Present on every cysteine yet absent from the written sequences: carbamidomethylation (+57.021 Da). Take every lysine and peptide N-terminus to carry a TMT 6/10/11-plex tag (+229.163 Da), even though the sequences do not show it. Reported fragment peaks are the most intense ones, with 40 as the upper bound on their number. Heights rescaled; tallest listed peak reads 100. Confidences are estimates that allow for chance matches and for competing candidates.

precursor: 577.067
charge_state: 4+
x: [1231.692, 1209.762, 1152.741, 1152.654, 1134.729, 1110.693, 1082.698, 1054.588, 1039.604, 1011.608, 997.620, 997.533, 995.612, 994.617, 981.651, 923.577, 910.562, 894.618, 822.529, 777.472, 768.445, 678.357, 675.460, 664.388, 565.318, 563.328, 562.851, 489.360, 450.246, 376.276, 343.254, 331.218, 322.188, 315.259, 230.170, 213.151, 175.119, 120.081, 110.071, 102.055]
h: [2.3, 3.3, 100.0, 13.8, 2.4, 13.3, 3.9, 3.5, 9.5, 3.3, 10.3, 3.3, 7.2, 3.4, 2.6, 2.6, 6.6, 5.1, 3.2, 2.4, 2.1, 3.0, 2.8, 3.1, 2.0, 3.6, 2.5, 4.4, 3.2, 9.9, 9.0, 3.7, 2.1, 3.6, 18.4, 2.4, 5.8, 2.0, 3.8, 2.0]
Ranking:
1. LPPKSEVSSDEDIQFR: 99%
Molecular formula: C96[13C]8H167N23[15N]2O33
Theoretical neutral mass: 2304.2367 Da
Intensity explained: 28%
Bonds covered: 10 of 15
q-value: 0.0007
Neutral mass: 2304.239 Da
Residues whose order the peaks leave open: P2-K4, S8-E11
Marked peaks: 102.055 imm(E), 120.081 imm(F), 175.119 y1, 230.170 tag ion, 315.259 a1, 322.188 y2, 343.254 b1, 450.246 y3, 563.328 y4, 678.357 y5, 894.618 b4, 981.651 b5, 1082.698 a6, 1110.693 b6, 1209.762 b7

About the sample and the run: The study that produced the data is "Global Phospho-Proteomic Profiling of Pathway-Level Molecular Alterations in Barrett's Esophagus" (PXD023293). The sample under study is from Homo sapiens. Experimental condition: material: esophageal biopsy; multiplexed: Barrett's esophagus, paired adjacent normal and non-Barrett's control biopsies. Digestion enzyme: trypsin. Which instrument? Q Exactive HF-X. The peak lists were processed by MaxQuant, which moves fragments of known charge to their 1+ m/z.